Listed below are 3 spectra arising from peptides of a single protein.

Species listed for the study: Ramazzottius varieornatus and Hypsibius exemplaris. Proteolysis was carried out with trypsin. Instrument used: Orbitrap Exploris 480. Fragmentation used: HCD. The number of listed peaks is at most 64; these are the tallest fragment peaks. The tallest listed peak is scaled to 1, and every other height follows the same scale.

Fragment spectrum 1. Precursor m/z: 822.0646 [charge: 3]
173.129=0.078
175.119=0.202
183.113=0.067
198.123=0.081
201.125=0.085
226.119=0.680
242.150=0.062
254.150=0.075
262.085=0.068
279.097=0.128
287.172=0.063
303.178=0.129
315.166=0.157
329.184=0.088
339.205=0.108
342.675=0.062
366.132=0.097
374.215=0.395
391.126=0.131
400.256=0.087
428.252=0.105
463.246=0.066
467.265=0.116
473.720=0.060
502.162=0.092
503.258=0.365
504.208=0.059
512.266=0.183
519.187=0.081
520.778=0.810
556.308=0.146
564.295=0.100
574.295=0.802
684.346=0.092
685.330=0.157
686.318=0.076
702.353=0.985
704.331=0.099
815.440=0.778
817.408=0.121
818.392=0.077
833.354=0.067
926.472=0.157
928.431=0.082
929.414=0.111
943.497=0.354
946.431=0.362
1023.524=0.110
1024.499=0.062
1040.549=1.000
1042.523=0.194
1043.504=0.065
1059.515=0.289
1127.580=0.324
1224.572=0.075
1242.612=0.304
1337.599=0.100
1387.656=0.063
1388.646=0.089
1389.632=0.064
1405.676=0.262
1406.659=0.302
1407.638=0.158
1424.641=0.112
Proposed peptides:
- ISAGVQNM[+15.9949]EIYDSPQLQAEAQR	99%
Assignments:
173.13 → a2
175.12 → y1
183.11 → b2-18
198.12 → PQ-28 internal
201.13 → b2
226.12 → PQ internal
242.15 → QL internal
254.15 → b3-18
262.09 → NM[+15.9949] internal
279.10 → YD internal
303.18 → y2
315.17 → SAGV internal
329.18 → b4
339.21 → PQL internal
342.68 → y6-18^2
366.13 → YDS internal
374.22 → y3
391.13 → NM[+15.9949]E internal
400.26 → a5
428.25 → b5
463.25 → y8-18^2
467.27 → PQLQ internal
503.26 → y4
512.27 → y9-17^2
519.19 → QNM[+15.9949]E internal
520.78 → y9^2
556.31 → b6
564.30 → y10^2
574.30 → y5
684.35 → y6-18
685.33 → y6-17
702.35 → y6
815.44 → y7
926.47 → y8-17
943.50 → y8
946.43 → b9
1023.52 → y9-17
1040.55 → y9
1059.52 → b10
1127.58 → y10
1242.61 → y11
1337.60 → b12
1387.66 → y12-18
1388.65 → y12-17
1405.68 → y12
1424.64 → b13

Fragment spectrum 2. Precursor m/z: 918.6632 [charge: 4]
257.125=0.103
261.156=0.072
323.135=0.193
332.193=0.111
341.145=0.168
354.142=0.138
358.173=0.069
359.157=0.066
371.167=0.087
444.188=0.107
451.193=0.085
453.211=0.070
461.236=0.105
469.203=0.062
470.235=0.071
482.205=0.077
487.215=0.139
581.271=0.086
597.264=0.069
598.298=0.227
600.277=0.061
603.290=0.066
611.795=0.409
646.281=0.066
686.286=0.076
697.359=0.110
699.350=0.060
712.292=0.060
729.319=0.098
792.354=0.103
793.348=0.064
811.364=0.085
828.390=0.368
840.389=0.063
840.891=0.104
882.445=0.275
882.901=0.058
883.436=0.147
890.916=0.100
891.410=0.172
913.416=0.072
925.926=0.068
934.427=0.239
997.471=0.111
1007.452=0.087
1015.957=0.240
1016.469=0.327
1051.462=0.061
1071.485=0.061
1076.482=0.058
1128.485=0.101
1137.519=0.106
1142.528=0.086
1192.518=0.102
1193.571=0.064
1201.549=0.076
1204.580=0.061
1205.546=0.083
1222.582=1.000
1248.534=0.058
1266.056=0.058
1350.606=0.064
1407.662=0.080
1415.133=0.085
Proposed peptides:
- [+42.0106]-STQQQNVQWEQNQYSTGTNGQPQDGQVHEANK	99%
Assignments:
257.13 → QQ internal
261.16 → y2
332.19 → y3
341.15 → b3-18
358.17 → TQQ internal
359.16 → b3
371.17 → QQN internal
444.19 → QWE internal
461.24 → y4
469.20 → b4-18
470.24 → QQNV internal
487.22 → b4
581.27 → y5-17
597.26 → b5-18
598.30 → y5
611.80 → y11^2
697.36 → y6
712.29 → b6-17
729.32 → b6
811.36 → b7-17
828.39 → b7
840.39 → y16^2
840.89 → y16^2 M+1
882.45 → y8
890.92 → y17^2
891.41 → y17^2 M+1
925.93 → y18-17^2
934.43 → y18^2
997.47 → y9
1007.45 → y19-17^2
1015.96 → y19^2
1071.49 → y20-17^2
1142.53 → b9
1192.52 → y22-17^2
1204.58 → y11-18
1205.55 → y11-17
1222.58 → y11
1407.66 → y13

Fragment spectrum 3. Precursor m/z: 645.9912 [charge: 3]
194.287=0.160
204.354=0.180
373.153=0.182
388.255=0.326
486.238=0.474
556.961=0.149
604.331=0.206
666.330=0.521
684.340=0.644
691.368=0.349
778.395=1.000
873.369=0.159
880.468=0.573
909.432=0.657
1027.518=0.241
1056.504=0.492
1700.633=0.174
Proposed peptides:
- M[+15.9949]PQLPTPVFMSSSEGLAK	99%
Assignments:
373.15 → b3
388.26 → y4
486.24 → b4
604.33 → y6
666.33 → b6-18
684.34 → b6
691.37 → y7
778.40 → y8
880.47 → b8
909.43 → y9
1027.52 → b9
1056.50 → y10

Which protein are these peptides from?
CAHS4 (RvY_00868-1, A0A1D1UP25, Ramazzottius varieornatus).

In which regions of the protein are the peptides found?
STQQQNVQWEQNQYSTGTNGQPQDGQVHEANK (2-33), MPQLPTPVFMSSSEGLAK (46-63), ISAGVQNMEIYDSPQLQAEAQR (77-98).

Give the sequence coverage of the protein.
32%, that is 72 of 224 residues.